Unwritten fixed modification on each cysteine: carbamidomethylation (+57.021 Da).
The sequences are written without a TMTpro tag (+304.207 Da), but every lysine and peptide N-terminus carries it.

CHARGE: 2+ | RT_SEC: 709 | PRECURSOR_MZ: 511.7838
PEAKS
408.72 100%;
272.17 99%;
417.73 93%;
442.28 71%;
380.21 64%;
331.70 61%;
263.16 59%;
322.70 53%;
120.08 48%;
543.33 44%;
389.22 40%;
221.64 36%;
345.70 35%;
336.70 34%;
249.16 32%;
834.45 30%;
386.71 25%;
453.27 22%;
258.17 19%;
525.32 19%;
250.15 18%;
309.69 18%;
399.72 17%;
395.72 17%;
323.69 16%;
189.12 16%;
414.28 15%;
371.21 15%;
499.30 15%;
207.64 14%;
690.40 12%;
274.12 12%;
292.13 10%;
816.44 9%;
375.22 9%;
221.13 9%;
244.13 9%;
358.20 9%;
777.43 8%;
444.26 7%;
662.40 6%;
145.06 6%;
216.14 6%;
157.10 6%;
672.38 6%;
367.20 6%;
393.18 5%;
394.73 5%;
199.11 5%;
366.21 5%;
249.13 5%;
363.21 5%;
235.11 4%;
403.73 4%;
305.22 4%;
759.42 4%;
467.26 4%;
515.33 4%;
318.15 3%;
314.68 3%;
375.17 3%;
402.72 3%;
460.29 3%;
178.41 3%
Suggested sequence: HTFSGVA [98%]
PTMs: only the fixed ones
Monoisotopic mass: 1021.5517 Da
Precursor mass error: +1.3 ppm
Intensity explained: 49%
Bonds covered: 6 of 6
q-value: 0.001
Organism: Bos taurus
Peptide ends: one end was not made by the enzyme
Order not fixed by the main ion series: none
Labelled peaks: 408.72 is b5-H2O++ | 417.73 is b5++ | 442.28 is b1+ | 380.21 is b4-H2O++ | 120.08 is immonium F | 543.33 is b2+ | 389.22 is b4++ | 834.45 is b5+ | 525.32 is b2-H2O+ | 189.12 is y2+ | 414.28 is a1+ | 690.40 is b3+ | 274.12 is internal-FSG-H2O | 292.13 is internal-FSG | 816.44 is b5-H2O+ | 221.13 is internal-TF-CO | 244.13 is internal-SGV | 777.43 is b4+ | 662.40 is a3+ | 145.06 is internal-SG | 157.10 is internal-GV | 672.38 is b3-H2O+ | 393.18 is internal-TFSG | 249.13 is internal-TF | 235.11 is internal-FS | 305.22 is cleaved tag | 759.42 is b4-H2O+ | 467.26 is b6++ | 515.33 is a2+

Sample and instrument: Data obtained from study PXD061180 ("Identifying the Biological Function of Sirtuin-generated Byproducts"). Sample origin: Homo sapiens. The sample: strain: HCT116; material: cell lysate; extract: soluble fraction after 48-58 °C heat gradient; multiplexed treatments: water control, O-acetyl-ADP-ribose, ADP-ribose, nicotinamide, NAD, AMP (1 mM each). Proteins were subjected to digestion with trypsin. Precursors were fragmented using HCD; instrument: Orbitrap Fusion Lumos.